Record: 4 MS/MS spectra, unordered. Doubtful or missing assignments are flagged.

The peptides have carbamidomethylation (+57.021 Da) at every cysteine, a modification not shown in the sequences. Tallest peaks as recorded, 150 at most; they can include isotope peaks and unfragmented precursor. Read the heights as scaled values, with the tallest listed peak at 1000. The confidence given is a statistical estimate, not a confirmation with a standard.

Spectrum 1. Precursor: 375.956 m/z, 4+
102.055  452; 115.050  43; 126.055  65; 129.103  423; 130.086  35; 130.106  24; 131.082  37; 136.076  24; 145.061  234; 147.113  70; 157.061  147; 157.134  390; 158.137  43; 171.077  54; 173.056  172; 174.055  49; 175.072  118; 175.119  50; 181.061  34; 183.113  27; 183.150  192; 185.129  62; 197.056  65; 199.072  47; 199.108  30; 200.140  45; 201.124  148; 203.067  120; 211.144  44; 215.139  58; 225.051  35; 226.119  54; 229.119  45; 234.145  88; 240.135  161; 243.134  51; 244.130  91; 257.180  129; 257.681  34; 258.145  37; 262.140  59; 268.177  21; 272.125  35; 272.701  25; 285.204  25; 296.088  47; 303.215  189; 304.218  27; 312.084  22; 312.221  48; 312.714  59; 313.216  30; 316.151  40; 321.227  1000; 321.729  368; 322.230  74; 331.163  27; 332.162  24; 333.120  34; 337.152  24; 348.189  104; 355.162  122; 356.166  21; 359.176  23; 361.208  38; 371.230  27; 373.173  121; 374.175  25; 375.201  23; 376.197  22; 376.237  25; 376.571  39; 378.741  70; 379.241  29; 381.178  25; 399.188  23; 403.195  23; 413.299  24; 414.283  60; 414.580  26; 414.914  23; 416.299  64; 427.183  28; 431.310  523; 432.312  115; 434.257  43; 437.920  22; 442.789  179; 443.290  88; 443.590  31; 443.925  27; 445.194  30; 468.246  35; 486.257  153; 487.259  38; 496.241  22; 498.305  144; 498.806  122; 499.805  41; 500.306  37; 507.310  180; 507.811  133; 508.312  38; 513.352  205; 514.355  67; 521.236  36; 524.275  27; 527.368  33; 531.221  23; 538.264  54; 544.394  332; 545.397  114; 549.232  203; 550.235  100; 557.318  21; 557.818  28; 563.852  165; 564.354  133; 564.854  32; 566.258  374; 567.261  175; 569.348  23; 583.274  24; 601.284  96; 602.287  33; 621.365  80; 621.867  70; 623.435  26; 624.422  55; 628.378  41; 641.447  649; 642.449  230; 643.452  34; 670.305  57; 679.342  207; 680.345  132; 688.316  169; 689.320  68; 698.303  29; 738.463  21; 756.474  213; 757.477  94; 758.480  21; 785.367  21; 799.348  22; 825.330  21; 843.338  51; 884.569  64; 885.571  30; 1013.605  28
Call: no peptide assigned

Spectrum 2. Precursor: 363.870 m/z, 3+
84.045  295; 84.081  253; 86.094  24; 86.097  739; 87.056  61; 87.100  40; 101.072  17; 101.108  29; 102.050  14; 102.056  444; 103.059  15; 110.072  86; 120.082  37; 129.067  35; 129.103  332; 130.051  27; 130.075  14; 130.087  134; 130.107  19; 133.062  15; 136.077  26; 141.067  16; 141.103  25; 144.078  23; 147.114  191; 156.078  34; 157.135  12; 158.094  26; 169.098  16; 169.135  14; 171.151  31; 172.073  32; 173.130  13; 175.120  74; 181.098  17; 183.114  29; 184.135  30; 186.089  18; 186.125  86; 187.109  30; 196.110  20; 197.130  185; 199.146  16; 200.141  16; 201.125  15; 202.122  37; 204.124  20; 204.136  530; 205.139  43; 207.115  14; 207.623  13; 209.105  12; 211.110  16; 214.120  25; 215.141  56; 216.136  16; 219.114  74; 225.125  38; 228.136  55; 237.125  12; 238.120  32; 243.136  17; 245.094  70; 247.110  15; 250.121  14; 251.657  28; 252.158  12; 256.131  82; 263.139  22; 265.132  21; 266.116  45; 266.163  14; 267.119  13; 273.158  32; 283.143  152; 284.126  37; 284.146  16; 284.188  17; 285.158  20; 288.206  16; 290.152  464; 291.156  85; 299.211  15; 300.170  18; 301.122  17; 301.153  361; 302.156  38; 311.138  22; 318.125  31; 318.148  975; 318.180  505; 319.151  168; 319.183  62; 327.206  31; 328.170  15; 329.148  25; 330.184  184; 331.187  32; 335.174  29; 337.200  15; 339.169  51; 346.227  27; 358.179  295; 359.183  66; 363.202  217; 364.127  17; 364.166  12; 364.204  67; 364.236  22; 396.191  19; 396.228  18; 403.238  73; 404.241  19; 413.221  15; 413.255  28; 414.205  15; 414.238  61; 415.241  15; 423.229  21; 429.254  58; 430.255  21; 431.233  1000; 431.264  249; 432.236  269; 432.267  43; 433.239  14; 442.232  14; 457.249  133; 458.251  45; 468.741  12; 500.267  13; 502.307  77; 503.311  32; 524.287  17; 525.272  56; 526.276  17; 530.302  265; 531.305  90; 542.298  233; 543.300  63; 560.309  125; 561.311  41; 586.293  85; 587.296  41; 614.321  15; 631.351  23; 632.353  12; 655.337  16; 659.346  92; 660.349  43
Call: [Acetyl]-M[Oxidation]KIEVLEGI 65%
What each peak is:
84.045 → immonium E-H2O
84.081 → immonium K-NH3
86.097 → immonium L/I
87.100 → immonium L/I isotope
101.108 → immonium K
102.056 → immonium E
103.059 → immonium E isotope
207.115 → b3-H2O++
215.141 → int(IE-CO)
225.125 → int(IE-H2O)
243.136 → int(IE)
290.152 → a2
291.156 → a2 isotope
301.122 → b2-NH3
318.148 → b2
319.151 → b2 isotope
330.184 → b5++
358.179 → precursor-NH3+++
403.238 → a3
404.241 → a3 isotope
413.221 → b3-H2O
413.255 → y4-H2O
414.205 → b3-NH3
431.233 → b3
431.264 → y4
432.236 → b3 isotope
432.267 → y4 isotope
433.239 → b3 2nd isotope
442.232 → b7-H2O++
530.302 → y5
531.305 → y5 isotope
631.351 → a5
632.353 → a5 isotope
659.346 → b5
660.349 → b5 isotope

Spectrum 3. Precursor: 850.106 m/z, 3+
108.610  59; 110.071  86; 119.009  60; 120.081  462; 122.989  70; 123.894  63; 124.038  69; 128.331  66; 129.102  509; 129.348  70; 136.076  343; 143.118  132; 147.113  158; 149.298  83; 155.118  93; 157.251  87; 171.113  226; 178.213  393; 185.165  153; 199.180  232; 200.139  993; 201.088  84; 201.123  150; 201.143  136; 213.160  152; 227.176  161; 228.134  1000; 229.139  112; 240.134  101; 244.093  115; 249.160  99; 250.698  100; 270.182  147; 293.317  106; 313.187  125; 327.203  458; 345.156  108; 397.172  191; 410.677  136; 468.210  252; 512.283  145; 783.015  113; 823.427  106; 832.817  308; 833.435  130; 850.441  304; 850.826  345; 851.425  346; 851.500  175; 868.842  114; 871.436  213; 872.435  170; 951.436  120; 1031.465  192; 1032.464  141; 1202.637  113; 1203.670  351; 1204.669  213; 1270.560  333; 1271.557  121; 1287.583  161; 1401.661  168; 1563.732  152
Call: unassigned

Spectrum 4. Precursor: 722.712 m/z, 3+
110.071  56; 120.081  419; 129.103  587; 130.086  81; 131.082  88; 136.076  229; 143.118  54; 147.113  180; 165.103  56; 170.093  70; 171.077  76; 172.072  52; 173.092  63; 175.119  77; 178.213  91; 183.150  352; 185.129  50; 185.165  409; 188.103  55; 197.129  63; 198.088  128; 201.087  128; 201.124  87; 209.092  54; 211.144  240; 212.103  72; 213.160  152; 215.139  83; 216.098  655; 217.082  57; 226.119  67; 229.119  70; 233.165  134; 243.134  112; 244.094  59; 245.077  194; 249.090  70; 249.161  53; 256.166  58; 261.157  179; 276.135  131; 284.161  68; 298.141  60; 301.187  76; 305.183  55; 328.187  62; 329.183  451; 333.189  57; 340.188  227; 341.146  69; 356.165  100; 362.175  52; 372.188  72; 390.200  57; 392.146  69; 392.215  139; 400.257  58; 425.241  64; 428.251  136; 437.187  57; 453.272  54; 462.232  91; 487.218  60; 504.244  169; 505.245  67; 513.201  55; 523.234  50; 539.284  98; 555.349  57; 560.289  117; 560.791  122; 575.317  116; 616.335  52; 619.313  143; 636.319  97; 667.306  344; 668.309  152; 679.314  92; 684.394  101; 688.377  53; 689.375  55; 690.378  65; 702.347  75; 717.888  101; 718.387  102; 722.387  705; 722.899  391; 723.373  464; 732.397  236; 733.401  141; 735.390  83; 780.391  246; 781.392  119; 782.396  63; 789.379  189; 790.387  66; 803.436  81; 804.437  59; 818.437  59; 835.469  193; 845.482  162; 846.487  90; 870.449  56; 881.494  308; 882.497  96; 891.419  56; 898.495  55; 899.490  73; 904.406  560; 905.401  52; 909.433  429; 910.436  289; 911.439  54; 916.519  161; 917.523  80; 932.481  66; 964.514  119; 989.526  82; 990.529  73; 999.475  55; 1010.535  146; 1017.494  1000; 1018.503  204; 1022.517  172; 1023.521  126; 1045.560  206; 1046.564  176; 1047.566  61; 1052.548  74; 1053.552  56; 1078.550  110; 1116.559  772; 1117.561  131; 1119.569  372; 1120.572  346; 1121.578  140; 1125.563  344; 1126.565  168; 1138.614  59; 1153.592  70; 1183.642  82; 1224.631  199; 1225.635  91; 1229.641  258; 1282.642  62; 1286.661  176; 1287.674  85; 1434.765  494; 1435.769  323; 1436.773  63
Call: M[Oxidation]TIKEIIAEPLEIYNENK picked at isotope +2 99%
Formula: C96H158N22O32S | Order not shown by the fragments: M1-T2, K4-E5
What each peak is:
129.103 → y1-H2O
130.086 → y1-NH3
131.082 → y2++
136.076 → immonium Y
147.113 → y1
249.090 → b2
261.157 → y2
298.141 → int(AEP)
340.188 → int(EPL)
362.175 → b3
372.188 → y3-H2O
390.200 → y3
453.272 → int(PLEI)
487.218 → y4-NH3
504.244 → y4
505.245 → y4 isotope
560.289 → y9++
560.791 → y9++ isotope
616.335 → int(PLEIY)
619.313 → b5
667.306 → y5
668.309 → y5 isotope
732.397 → b6
733.401 → b6 isotope
780.391 → y6
781.392 → y6 isotope
782.396 → y6 2nd isotope
845.482 → b7
846.487 → b7 isotope
891.419 → y7-H2O
899.490 → b8-NH3
909.433 → y7
910.436 → y7 isotope
911.439 → y7 2nd isotope
916.519 → b8
917.523 → b8 isotope
1022.517 → y8
1023.521 → y8 isotope
1045.560 → b9
1046.564 → b9 isotope
1047.566 → b9 2nd isotope
1119.569 → y9
1120.572 → y9 isotope
1121.578 → y9 2nd isotope

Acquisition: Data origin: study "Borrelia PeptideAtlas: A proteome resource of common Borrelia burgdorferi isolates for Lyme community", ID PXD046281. Organism of origin: Borreliella burgdorferi.